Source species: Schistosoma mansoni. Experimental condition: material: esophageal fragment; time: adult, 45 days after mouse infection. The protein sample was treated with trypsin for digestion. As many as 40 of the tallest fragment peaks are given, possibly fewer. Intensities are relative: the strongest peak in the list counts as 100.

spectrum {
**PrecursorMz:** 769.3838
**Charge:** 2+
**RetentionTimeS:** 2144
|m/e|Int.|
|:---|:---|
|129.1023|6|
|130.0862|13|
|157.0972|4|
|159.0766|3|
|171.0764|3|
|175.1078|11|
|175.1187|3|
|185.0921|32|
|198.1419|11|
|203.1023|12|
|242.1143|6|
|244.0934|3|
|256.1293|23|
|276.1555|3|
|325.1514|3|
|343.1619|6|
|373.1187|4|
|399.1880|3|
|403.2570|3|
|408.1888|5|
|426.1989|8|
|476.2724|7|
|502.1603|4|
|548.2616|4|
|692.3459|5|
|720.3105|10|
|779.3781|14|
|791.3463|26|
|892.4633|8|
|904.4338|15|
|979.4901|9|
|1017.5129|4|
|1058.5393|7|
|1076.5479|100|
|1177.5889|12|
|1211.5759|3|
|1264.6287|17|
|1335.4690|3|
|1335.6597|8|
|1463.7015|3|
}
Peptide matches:
#1 TTASTPSLSSESLEK	99%
Modifications: none
Formula: C63H108N16O28
Calculated mass: 1536.7519 Da
Precursor error: +0.7 ppm
Explained intensity: 70%
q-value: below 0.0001
Observed mass: 1536.753 Da
Fragment annotation:
y2: 276.16
y4: 476.27
y6: 692.35
y7: 779.38
y8: 892.46
y9: 979.49
y10: 1076.55
y11: 1177.59
y12: 1264.63
y13: 1335.66
b2: 203.10
y1-H2O: 129.10
y1-NH3: 130.09
y10-H2O: 1058.54
b2-H2O: 185.09
b3-H2O: 256.13
b4-H2O: 343.16
a2: 175.11
int AS: 159.08